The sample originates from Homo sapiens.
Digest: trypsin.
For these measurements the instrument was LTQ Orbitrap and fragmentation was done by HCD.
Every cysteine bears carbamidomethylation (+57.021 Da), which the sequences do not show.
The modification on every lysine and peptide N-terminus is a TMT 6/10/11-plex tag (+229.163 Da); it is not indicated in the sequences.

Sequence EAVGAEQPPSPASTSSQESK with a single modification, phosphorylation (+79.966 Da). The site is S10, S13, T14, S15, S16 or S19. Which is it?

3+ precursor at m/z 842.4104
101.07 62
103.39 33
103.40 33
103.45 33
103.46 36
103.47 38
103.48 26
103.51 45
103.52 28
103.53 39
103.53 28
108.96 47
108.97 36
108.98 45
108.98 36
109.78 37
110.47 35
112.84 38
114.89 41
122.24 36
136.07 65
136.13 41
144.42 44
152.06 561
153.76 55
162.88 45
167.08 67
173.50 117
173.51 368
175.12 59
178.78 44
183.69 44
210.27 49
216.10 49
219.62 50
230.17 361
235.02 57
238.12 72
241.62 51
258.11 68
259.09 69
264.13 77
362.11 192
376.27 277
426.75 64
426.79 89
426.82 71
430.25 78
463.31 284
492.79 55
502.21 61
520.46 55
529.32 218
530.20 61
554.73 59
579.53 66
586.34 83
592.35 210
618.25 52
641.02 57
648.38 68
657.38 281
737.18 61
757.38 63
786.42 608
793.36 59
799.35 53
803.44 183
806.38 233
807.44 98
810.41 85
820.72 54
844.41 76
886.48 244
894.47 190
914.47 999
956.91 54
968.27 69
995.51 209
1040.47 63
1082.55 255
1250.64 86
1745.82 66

So it is S10: EAVGAEQPPS(ph)PASTSSQESK. Localization to S10 is in line with y8 at 1082.55 and y10 at 1250.64; localization to S13 is not. Localization to S10 is in line with y7 at 995.51, y8 at 1082.55 and y10 at 1250.64; localization to T14 is not. When tested against y6 at 894.47, y7 at 995.51 and y8 at 1082.55, the placement at S10 holds and the placement at S15 does not.

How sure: almost certain, 99%
Labelled peaks: 376.27 -> y1, 463.31 -> y2, 592.35 -> y3, 807.44 -> y5, 894.47 -> y6, 995.51 -> y7, 1082.55 -> y8, 1250.64 -> y10, 806.38 -> y13(2+), 430.25 -> b2, 529.32 -> b3, 586.34 -> b4, 657.38 -> b5, 786.42 -> b6, 914.47 -> b7, 757.38 -> y13-H3PO4(2+), 886.48 -> a7, 216.10 -> SQ internal, 258.11 -> EQ internal, 362.11 -> PPS(ph) internal, 530.20 -> PPS(ph)PA internal, 101.07 -> immonium Q, 230.17 -> tag ion